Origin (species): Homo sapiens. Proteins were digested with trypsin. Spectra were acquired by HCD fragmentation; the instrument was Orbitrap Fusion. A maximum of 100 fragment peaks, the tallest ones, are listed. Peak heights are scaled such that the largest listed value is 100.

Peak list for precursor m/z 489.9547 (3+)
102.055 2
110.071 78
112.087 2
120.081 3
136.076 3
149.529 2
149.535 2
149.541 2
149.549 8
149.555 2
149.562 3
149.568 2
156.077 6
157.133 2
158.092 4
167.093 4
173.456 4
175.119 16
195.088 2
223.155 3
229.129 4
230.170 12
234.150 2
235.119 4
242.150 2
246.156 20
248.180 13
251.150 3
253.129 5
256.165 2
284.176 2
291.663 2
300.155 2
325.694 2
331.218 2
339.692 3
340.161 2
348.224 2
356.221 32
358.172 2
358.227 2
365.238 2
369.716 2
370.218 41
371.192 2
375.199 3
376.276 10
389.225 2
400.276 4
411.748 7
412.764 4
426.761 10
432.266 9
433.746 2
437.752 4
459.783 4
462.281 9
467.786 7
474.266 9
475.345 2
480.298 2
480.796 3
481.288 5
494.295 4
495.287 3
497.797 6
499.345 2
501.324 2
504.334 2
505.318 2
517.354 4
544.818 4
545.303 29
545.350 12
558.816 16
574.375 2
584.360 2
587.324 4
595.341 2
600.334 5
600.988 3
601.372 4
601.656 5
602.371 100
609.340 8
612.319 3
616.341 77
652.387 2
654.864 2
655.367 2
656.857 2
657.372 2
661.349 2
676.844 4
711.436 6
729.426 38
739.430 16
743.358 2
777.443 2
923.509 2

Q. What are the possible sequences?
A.
#1 (+229.16)-TTLGHLAAVEAR: high

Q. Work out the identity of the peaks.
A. 175.119: y1 | 246.156: y2 | 375.199: y3 | 474.266: y4 | 545.303: y5 | 616.341: y6 | 729.426: y7 | 433.746: y8 2+ | 923.509: y9 | 331.218: b1 | 432.266: b2 | 545.350: b3 | 602.371: b4 | 739.430: b5 | 370.218: b5 2+ | 426.761: b6 2+ | 462.281: b7 2+ | 497.797: b8 2+ | 158.092: y1-NH3 | 229.129: y2-NH3 | 358.172: y3-NH3 | 584.360: b4-H2O | 517.354: a3 | 574.375: a4 | 711.436: a5 | 167.093: int GH-CO | 195.088: int GH | 223.155: int HL-CO | 242.150: int AAV | 251.150: int HL | 256.165: int LAA | 300.155: int AVE | 371.192: int AAVE | 102.055: imm E | 110.071: imm H | 112.087: imm R-NH3 | 230.170: whole tag

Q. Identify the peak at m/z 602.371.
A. The ion b4 gives the peak at m/z 602.371; it corresponds to the first 4 residues (TTLG), charge 1+.

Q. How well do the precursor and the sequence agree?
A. The deviation from the calculated m/z of 489.9542 is +1.0 ppm.

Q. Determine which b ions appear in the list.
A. b1, b2, b3, b4, b5, b6, b7 and b8.

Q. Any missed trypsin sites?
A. None.